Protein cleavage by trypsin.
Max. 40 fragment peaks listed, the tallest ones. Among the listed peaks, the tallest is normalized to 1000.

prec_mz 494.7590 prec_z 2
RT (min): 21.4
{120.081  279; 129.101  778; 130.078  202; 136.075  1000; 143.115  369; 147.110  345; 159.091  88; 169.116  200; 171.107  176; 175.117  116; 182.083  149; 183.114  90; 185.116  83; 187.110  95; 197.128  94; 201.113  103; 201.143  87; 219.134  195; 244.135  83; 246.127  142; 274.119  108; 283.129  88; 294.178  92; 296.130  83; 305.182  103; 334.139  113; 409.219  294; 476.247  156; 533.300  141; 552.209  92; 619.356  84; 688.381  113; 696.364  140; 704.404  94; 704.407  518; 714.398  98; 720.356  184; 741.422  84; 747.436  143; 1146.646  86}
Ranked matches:
- HGTIPLSTY (prob. 90%)
Chemical formula: C45H69N11O14
Mass error: +0.9 ppm
Share of listed intensity explained: 23%
Backbone bonds with an ion: 4 of 8
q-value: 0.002
Observed mass: 987.503 Da
Cleavage: one end was not made by the enzyme
Order taken from the database: H1-I4, P5-L6
Peak assignments: 182.083 y1, 283.129 y2, 409.219 b4, 619.356 b6, 688.381 b7-H2O, 136.075 Y immonium